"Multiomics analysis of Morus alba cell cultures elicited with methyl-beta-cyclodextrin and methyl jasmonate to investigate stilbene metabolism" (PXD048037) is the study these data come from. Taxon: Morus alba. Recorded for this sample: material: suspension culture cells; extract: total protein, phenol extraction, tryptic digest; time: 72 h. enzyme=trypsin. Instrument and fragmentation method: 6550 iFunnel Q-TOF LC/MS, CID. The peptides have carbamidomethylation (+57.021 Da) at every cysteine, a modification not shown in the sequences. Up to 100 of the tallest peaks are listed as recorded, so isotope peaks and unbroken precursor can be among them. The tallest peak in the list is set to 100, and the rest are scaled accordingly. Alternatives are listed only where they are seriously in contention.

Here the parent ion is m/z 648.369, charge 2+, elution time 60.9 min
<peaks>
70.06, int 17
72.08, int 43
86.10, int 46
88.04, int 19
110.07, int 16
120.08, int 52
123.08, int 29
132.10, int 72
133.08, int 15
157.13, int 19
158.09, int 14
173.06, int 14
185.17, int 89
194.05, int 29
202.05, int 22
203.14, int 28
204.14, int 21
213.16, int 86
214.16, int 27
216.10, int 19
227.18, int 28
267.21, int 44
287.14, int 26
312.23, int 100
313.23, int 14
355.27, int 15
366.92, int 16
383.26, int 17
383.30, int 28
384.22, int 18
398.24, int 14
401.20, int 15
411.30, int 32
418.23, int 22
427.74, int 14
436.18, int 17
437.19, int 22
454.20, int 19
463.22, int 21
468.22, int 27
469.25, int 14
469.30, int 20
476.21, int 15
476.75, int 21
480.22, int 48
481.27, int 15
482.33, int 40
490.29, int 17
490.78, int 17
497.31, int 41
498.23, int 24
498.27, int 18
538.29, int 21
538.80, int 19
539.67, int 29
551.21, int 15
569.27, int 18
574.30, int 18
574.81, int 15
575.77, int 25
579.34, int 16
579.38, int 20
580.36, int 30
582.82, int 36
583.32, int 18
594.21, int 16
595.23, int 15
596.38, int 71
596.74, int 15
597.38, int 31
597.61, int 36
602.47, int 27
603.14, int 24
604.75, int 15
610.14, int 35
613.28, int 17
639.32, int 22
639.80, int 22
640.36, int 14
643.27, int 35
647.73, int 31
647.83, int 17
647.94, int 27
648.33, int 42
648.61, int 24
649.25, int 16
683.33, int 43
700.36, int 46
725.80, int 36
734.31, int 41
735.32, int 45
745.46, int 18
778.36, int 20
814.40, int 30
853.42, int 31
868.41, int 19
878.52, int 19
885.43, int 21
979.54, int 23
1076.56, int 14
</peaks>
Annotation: 72.08 V immonium, 86.10 L/I immonium, 132.10 y1, 185.17 a2, 203.14 y2, 213.16 b2, 214.16 b2+i, 287.14 int ANT, 312.23 b3, 383.26 int LVVA, 401.20 y4-NH3, 411.30 b4, 418.23 y4, 482.33 b5, 498.23 int PANTN, 579.34 b6-NH3, 596.38 b6, 597.38 b6+i, 683.33 y7-NH3, 700.36 y7, 814.40 y8, 868.41 y9-NH3, 885.43 y9, 1076.56 b11-NH3
Proposed peptide: VLVVANPANTNAL (confidence 0.99)
Calculated monoisotopic mass: 1294.7245 Da; Intensity explained: 35%; Backbone bonds with an ion: 8 of 12; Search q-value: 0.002; Termini: one end was not made by the enzyme